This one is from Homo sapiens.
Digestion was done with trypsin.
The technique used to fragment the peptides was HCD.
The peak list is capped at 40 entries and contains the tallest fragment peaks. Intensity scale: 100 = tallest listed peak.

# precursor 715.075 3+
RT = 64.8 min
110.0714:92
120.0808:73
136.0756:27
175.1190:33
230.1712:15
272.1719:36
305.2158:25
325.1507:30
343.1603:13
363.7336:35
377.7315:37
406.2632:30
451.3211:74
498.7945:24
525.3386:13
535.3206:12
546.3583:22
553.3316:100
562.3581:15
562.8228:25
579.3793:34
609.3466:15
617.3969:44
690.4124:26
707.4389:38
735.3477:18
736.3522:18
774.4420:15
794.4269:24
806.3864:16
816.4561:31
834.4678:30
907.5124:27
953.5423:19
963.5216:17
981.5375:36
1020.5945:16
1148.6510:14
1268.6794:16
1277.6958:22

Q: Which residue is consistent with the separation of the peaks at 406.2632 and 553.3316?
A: Gap of 147.0684 observed, consistent with residue mass 147.0684 for phenylalanine (F).

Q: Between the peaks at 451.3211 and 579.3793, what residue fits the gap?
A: The residue matching the gap of 128.0582 is glutamine (Q), residue mass 128.0586.

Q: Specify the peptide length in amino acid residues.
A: A total of 14 residues.

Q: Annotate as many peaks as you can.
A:
y1 +K[TMTpro]	451.3211
y2 +Q	579.3793
y3 +Q	707.4389
b1 +[TMTpro]-T	406.2632
b2 +F	553.3316
b5 +PPS	834.4678
b6 +F	981.5375
y2-NH3	562.3581
y3-NH3	690.4124
b2-H2O	535.3206
b5-H2O	816.4561
b6-H2O	963.5216
a2	525.3386
a6	953.5423
internal PSGT	343.1603
imm. F	120.0808
whole tag	305.2158

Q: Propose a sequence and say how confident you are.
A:
1. [TMTpro]-TFPPSFPSGTIQQK[TMTpro] | 99%

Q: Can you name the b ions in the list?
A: b1, b2, b5 and b6.

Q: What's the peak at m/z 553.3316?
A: m/z 553.3316 is due to b2, that is, the first 2 residues (TF), charge 1+.

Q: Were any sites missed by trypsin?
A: No missed sites.

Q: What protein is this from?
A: Synergin gamma (SYNRG, Q9UMZ2), residues 590 to 603.